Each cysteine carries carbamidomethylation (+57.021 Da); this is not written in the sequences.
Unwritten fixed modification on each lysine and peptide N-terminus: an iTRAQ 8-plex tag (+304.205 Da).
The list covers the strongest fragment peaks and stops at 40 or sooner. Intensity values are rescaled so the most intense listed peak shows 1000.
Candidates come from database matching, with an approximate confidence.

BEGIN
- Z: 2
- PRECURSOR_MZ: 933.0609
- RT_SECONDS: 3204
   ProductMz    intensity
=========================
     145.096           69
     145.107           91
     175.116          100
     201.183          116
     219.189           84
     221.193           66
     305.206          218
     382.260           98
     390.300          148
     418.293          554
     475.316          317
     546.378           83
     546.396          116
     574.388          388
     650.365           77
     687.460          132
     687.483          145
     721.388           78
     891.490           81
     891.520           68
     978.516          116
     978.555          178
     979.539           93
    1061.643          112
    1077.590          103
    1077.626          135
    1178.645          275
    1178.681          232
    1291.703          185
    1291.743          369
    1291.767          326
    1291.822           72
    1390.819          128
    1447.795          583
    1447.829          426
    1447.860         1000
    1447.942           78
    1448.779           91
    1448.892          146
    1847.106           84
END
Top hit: IGVITVSGLAGLFSAR (0.99)
Chemical formula: C78[13C]7H145N22[15N]O23 | Calculated mass: 1864.1089 Da | Intensity explained: 45% | Bonds covered: 10 of 15 | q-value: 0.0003 | Protein: MICOS complex subunit (APOOL, A0ABI7VTV2)
Ions assigned: 175.116 (y1), 390.300 (a1), 418.293 (b1), 475.316 (b2), 546.396 (a3), 574.388 (b3), 650.365 (y6), 687.460 (b4), 721.388 (y7), 891.490 (y9), 978.555 (y10), 1077.590 (y11), 1178.645 (y12), 1291.743 (y13), 1390.819 (y14), 1447.829 (y15)

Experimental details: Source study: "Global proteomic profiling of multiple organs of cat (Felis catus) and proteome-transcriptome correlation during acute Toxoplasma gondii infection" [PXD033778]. Sample: Felis catus. Recorded for this sample: time: 7 days post-infection. Protease for the digest: trypsin. MS/MS acquired on TripleTOF 5600.